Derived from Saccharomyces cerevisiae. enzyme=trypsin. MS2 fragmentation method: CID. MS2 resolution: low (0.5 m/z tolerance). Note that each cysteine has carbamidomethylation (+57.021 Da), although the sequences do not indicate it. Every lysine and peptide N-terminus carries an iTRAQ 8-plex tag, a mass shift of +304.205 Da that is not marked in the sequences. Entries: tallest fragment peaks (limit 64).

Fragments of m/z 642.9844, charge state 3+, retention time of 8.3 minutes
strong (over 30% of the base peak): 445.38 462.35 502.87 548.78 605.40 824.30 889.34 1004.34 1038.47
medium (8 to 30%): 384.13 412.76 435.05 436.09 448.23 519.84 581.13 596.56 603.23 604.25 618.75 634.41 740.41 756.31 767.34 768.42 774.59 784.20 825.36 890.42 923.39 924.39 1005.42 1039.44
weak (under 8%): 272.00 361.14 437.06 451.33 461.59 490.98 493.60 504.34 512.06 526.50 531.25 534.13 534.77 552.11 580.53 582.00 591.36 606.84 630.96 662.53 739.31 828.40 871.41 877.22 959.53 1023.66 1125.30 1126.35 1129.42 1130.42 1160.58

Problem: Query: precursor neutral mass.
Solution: The value is 1925.931 Da, the product of (m/z − 1.00728) and 3.

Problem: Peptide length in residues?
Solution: The peptide is 15 residues long.

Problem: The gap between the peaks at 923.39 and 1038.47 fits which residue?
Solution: Here the gap is 115.08, a match for aspartate (D) with its residue mass of 115.03.

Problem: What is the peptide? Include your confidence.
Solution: AEVYGVDPTNESGER
Confidence: very strong, 99%

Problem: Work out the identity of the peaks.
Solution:
y3: 361.14
b4(2+): 384.13
b5(2+): 412.76
y8-H2O(2+): 436.09
y8(2+): 445.38
y4: 448.23
b6(2+): 462.35
y9-H2O(2+): 493.60
y9(2+): 502.87
b7(2+): 519.84
y10(2+): 552.11
y11(2+): 581.13
b3: 604.25
b9(2+): 618.75
a4: 739.31
b11(2+): 740.41
b4: 767.34
b4 iso1: 768.42
b12(2+): 784.20
b5: 824.30
b5 iso1: 825.36
y8: 889.34
y8 iso1: 890.42
b6: 923.39
b6 iso1: 924.39
y9: 1004.34
y9 iso1: 1005.42
b7: 1038.47
b7 iso1: 1039.44
y11: 1160.58

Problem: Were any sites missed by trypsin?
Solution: Missed sites: 0.

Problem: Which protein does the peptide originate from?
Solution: Chorismate mutase (ARO7, P32178), residues 209 to 223.

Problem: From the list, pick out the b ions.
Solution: b3, b4, b5, b6, b7, b9, b11 and b12.